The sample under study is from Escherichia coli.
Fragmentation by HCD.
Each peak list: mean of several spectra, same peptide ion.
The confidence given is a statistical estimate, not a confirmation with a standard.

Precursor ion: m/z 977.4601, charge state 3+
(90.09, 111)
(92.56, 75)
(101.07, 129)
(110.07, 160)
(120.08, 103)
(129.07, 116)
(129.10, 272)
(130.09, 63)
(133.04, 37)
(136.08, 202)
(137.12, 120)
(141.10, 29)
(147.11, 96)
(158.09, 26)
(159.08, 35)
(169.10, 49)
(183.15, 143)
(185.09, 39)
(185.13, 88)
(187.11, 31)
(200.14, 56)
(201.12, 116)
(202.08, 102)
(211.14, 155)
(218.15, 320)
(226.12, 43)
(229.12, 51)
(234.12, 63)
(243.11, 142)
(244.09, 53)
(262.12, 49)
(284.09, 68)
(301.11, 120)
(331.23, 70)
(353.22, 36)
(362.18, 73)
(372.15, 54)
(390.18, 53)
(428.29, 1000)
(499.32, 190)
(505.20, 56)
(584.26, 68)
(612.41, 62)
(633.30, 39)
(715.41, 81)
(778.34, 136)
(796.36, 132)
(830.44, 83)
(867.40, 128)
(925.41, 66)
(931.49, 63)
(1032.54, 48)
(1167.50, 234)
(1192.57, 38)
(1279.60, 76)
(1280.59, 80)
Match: GANFDKYAGQDIVSNASC[Carbamidomethyl]TTN[Deamidated]CLAPLAK
How sure: 99%
PTMs: carbamidomethylation on C18 and deamidation on N21
Formula: C124H196N34O44S2
Explained intensity: 86%
Bond coverage: 21 of 27
Protein: Glyceraldehyde-3-phosphate dehydrogenase A (gapA, P0A9B2)
Position in protein: 133-160
Species: Escherichia coli
Stretches of unproven order: G1-A2, G9-D11, V13-A16
Labelled peaks:
mz,ion
147.11,y1
218.15,y2
331.23,y3
428.29,y4
499.32,y5
612.41,y6
715.41,y7
830.44,y8
931.49,y9
1032.54,y10
1192.57,y11
1279.60,y12
129.07,b2
243.11,b3
390.18,b4
505.20,b5
633.30,b6
796.36,b7
867.40,b8
1167.50,b11
584.26,b11++
1280.59,b12
129.10,y1-H2O
130.09,y1-NH3
200.14,y2-H2O
201.12,y2-NH3
101.07,a2
362.18,a4
141.10,AP-CO internal
159.08,AS internal
169.10,AP internal
183.15,PL-CO internal
185.13,LA internal
187.11,VS internal
202.08,SN internal
211.14,PL internal
229.12,DI internal
234.12,NF-CO internal
244.09,QD internal
262.12,NF internal
301.11,GQD internal
353.22,APLA internal
372.15,AGQD internal
120.08,F immonium
133.04,C(cam) immonium
136.08,Y immonium